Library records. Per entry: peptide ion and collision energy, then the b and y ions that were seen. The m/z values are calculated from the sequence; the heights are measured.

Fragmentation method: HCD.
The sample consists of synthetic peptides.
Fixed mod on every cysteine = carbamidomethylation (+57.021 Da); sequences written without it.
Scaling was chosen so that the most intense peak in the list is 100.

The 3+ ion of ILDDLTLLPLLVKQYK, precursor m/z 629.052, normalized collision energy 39
147.113	6	y(1)
227.175	31	b(2)
310.176	11	y(2)
342.202	8	b(3)
389.745	2	y(6)++
438.235	17	y(3)
446.287	3	y(7)++
457.229	15	b(4)
494.813	25	y(8)++
566.330	46	y(4)
570.313	3	b(5)
665.398	27	y(5)
671.361	8	b(6)
778.482	24	y(6)
784.445	2	b(7)
891.566	11	y(7)
988.619	100	y(8)
1101.703	18	y(9)
1214.787	7	y(10)
1315.835	5	y(11)

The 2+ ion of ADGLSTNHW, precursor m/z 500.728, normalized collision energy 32
187.071	39	b(2)
205.097	4	y(1)
244.093	52	b(3)
342.156	40	y(2)
357.177	3	b(4)
398.683	3	b(8)++
456.199	15	y(3)
557.247	15	y(4)
644.279	100	y(5)
757.363	8	y(6)
796.358	3	b(8)
814.384	33	y(7)
929.411	9	y(8)

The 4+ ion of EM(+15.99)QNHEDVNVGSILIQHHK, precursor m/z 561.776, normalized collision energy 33
147.113	24	y(1)
277.085	4	b(2)
284.172	37	y(2)
331.690	5	y(5)++
388.232	28	y(6)++
421.231	37	y(3)
444.774	13	y(7)++
450.661	4	b(7)++
488.290	18	y(8)++
516.801	71	y(9)++
549.289	49	y(4)
557.217	29	b(9)++
566.335	30	y(10)++
606.751	10	b(10)++
613.987	4	y(16)+++
623.357	16	y(11)++
635.262	4	b(11)++
662.373	100	y(5)
775.457	83	y(6)
794.926	3	y(14)++
888.541	13	y(7)
900.315	12	b(7)
975.573	11	y(8)
999.384	12	b(8)
1032.595	29	y(9)
1113.427	5	b(9)

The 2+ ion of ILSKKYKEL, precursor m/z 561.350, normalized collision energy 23
132.102	2	y(1)
227.175	38	b(2)
261.145	12	y(2)
314.207	6	b(3)
389.239	7	y(3)
404.750	2	y(6)++
431.281	21	b(7)++
442.302	3	b(4)
448.266	66	y(7)++
495.803	95	b(8)++
504.808	93	y(8)++
570.397	10	b(5)
680.398	18	y(5)
733.461	9	b(6)
808.493	11	y(6)
861.556	29	b(7)
895.525	100	y(7)
990.598	3	b(8)
1008.609	14	y(8)

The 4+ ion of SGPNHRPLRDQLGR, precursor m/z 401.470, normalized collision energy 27
145.061	8	b(2)
232.140	1	y(2)
325.162	2	b(6)++
370.888	3	y(9)+++
416.574	10	y(10)+++
454.588	19	y(11)+++
457.913	1	b(12)+++
473.283	2	y(4)
477.778	12	y(8)++
486.939	100	y(12)+++
505.947	61	y(13)+++

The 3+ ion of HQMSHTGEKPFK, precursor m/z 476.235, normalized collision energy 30
147.113	71	y(1)
266.125	73	b(2)
294.181	27	y(2)
311.132	100	b(5)++
353.200	9	y(6)++
361.656	55	b(6)++
390.166	12	b(7)++
391.234	88	y(3)
397.165	16	b(3)
403.724	44	y(7)++
454.688	19	b(8)++
472.253	15	y(8)++
484.197	63	b(4)
515.769	15	y(9)++
518.735	35	b(9)++
519.329	27	y(4)
567.261	12	b(10)++
581.290	49	y(10)++
621.256	24	b(5)
640.796	43	b(11)++
645.319	39	y(11)++
648.372	12	y(5)
705.393	93	y(6)
806.441	100	y(7)
908.368	15	b(8)
1030.532	9	y(9)

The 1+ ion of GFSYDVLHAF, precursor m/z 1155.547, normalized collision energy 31
374.182	100	y(3)
487.266	26	y(4)
570.219	13	b(5)
586.335	11	y(5)
669.288	19	b(6)
782.372	12	b(7)
919.431	55	b(8)
990.468	37	b(9)

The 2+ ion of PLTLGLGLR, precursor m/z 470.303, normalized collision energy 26
175.119	3	y(1)
211.144	33	b(2)
312.192	17	b(3)
345.224	7	y(3)
425.276	3	b(4)
458.309	5	y(4)
482.297	1	b(5)
515.330	38	y(5)
628.414	26	y(6)
729.462	100	y(7)
842.546	22	y(8)

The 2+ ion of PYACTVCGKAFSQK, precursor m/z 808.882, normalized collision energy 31
147.113	20	y(1)
261.123	100	b(2)
275.171	10	y(2)
332.160	93	b(3)
362.203	46	y(3)
492.191	35	b(4)
509.272	29	y(4)
512.766	3	y(9)++
554.749	5	b(10)++
563.290	8	y(10)++
580.309	37	y(5)
593.239	19	b(5)
643.305	25	y(11)++
678.824	79	y(12)++
692.307	19	b(6)
708.404	6	y(6)
735.829	4	b(13)++
760.355	43	y(13)++
765.425	42	y(7)
852.338	6	b(7)
925.456	98	y(8)
1024.524	52	y(9)
1037.454	10	b(9)
1108.491	20	b(10)
1125.572	65	y(10)
1255.560	21	b(11)
1285.603	59	y(11)
1342.592	11	b(12)
1356.640	78	y(12)
1470.650	5	b(13)
1519.703	14	y(13)

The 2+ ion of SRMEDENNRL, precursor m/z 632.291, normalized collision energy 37
244.140	18	b(2)
375.181	11	b(3)
504.223	24	b(4)
516.289	20	y(4)
566.744	19	b(9)++
619.250	100	b(5)
645.331	53	y(5)
748.293	34	b(6)
760.358	34	y(6)
862.336	32	b(7)
889.401	38	y(7)
976.379	20	b(8)
1020.441	61	y(8)

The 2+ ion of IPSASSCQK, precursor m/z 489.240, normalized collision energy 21
211.144	8	b(2)
384.171	2	y(7)++
432.698	100	y(8)++
609.266	5	y(5)
680.303	3	y(6)
767.335	20	y(7)
864.388	12	y(8)